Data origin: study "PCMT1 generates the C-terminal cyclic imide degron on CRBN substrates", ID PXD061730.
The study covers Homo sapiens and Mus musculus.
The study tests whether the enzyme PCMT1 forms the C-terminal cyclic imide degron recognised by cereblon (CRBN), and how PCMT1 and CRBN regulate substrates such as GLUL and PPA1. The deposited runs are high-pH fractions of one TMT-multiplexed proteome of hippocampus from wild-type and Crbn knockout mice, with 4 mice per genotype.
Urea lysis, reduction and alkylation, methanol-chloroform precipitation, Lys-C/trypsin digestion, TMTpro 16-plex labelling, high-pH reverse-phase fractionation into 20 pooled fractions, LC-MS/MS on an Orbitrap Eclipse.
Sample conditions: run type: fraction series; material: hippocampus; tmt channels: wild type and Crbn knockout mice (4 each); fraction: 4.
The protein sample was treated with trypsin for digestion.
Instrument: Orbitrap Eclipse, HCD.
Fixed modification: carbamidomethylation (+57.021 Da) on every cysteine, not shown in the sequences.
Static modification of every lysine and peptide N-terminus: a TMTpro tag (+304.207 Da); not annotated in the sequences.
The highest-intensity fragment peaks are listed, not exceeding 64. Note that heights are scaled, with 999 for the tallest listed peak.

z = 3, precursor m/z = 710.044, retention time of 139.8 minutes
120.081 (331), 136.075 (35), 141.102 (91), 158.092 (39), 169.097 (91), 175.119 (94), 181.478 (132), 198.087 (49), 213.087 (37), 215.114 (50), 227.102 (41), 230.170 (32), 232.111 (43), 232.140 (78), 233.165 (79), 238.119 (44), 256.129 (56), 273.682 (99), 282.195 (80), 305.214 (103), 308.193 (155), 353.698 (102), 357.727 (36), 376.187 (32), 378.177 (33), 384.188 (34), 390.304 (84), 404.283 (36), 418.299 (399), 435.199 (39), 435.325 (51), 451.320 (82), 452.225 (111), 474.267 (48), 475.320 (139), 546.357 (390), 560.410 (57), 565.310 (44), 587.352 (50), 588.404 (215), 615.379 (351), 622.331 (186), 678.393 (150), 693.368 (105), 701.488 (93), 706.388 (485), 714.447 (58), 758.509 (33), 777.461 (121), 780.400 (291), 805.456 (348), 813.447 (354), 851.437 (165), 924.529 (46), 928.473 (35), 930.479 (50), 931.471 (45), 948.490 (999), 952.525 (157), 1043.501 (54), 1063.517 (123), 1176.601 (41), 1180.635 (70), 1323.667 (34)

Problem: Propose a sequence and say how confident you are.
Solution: LQCVFLDPASAGIGYGR
Match probability: 99%
Also possible: none found

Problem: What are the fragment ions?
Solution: 120.081 [imm(F)]; 136.075 [imm(Y)]; 141.102 [internal PA-CO]; 158.092 [y1-NH3]; 169.097 [internal PA]; 175.119 [y1]; 213.087 [internal DP]; 215.114 [y2-NH3]; 232.140 [y2]; 238.119 [internal PAS-H2O]; 256.129 [internal PAS]; 305.214 [whole tag]; 376.187 [internal FLD]; 378.177 [y3-NH3]; 384.188 [internal PASAG]; 390.304 [a1]; 418.299 [b1]; 435.199 [y4-NH3]; 452.225 [y4]; 546.357 [b2]; 565.310 [y5]; 622.331 [y6]; 678.393 [a3]; 693.368 [y7]; 706.388 [b3]; 777.461 [a4]; 780.400 [y8]; 805.456 [b4]; 851.437 [y9]; 924.529 [a5]; 930.479 [y10-H2O]; 931.471 [y10-NH3]; 948.490 [y10]; 952.525 [b5]; 1063.517 [y11]; 1176.601 [y12]; 1180.635 [b7]; 1323.667 [y13]

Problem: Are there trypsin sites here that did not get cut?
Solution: Zero missed sites.